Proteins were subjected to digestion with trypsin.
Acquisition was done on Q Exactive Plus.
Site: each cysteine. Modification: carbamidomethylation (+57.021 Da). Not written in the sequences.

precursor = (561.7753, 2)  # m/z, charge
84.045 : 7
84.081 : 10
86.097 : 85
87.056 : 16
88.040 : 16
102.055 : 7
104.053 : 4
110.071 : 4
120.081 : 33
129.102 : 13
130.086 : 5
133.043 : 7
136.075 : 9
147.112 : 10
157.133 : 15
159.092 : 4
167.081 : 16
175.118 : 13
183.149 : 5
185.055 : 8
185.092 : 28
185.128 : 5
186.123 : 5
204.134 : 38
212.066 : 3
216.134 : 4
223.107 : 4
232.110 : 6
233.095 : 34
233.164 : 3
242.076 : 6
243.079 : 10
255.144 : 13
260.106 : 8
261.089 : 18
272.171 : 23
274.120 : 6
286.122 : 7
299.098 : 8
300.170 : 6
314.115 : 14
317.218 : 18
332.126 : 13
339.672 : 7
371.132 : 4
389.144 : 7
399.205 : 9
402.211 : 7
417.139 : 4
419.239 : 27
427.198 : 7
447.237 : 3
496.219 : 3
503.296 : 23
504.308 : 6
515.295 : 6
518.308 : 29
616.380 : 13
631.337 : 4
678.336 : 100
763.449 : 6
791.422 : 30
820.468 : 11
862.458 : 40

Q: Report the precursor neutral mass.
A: It comes to 1121.536 Da, via (m/z − 1.00728) × 2.

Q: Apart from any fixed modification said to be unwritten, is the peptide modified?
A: No, none.

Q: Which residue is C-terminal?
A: Arginine, R.

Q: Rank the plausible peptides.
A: EMAICVFPR
Assignment confidence: secure, 99%
Competing matches: none

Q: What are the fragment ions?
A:
mz,ion
678.336,y5
86.097,imm. L/I
862.458,y7
233.095,a2
120.081,imm. F
791.422,y6
518.308,y4
419.239,y3
272.171,y2
261.089,b2
157.133,internal-AI-CO
314.115,b3-H2O
255.144,y2-NH3
332.126,b3
175.118,y1
243.079,b2-H2O
260.106,internal-CV
102.055,a1
339.672,y5^2
133.043,imm. C(cam)
427.198,b4-H2O
402.211,y3-NH3
84.045,imm. E-H2O
232.110,internal-CV-CO
274.120,internal-IC
185.128,internal-AI
104.053,imm. M

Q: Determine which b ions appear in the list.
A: b2 and b3.

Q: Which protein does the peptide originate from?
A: Poly(A)-specific ribonuclease PARN (Parn, Q8VDG3), residues 306 to 314.

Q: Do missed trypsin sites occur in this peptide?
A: Zero missed sites.